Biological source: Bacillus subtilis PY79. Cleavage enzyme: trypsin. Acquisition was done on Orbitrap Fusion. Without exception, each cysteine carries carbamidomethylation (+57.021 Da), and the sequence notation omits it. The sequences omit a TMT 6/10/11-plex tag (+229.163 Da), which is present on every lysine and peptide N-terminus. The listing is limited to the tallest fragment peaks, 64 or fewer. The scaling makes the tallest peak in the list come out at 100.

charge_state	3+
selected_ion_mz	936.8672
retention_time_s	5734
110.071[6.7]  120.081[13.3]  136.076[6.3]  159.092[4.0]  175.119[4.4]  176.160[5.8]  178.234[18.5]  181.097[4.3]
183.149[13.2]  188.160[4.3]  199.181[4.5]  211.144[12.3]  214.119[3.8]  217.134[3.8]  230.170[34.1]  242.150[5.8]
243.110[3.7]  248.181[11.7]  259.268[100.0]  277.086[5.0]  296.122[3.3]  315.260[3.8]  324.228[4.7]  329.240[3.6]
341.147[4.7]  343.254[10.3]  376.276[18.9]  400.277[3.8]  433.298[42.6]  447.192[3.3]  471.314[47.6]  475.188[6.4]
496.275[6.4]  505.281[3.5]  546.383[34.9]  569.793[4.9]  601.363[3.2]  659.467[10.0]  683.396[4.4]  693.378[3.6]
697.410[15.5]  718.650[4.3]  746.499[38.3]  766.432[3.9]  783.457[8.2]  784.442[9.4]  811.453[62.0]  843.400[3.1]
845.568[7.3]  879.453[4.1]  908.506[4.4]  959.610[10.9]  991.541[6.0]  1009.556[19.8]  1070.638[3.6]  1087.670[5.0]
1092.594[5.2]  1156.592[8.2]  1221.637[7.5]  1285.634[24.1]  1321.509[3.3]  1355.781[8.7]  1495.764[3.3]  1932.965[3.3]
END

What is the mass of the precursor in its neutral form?
2807.580 Da, from (m/z − 1.00728) × 3.

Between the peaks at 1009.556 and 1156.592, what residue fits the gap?
The interval measures 147.036 and matches methionine (M) with oxidation, residue mass 147.035.

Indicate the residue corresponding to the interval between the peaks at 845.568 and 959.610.
Difference 114.042, in line with asparagine (N) (residue mass 114.043).

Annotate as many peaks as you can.
PI-28 internal = 183.149 | PI internal = 211.144 | NV internal = 214.119 | tag ion = 230.170 | LQ internal = 242.150 | QN internal = 243.110 | M(+15.99)E internal = 277.086 | a1 = 315.260 | PII internal = 324.228 | PEN internal = 341.147 | b1 = 343.254 | y1 = 376.276 | y2 = 433.298 | b2 = 471.314 | PTM(+15.99)E internal = 475.188 | y3 = 546.383 | y4 = 659.467 | b4 = 697.410 | y5 = 746.499 | a5 = 783.457 | b5 = 811.453 | y6 = 845.568 | b6 = 908.506 | y7 = 959.610 | b7-18 = 991.541 | b7 = 1009.556 | y8-17 = 1070.638 | y8 = 1087.670 | b8-64 = 1092.594 | b8 = 1156.592 | b9-64 = 1221.637 | b9 = 1285.634 | b11 = 1495.764

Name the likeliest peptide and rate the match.
LQPENPTM(+15.99)EPIILQNVSILGK
P(correct): 99%
Also possible: n/a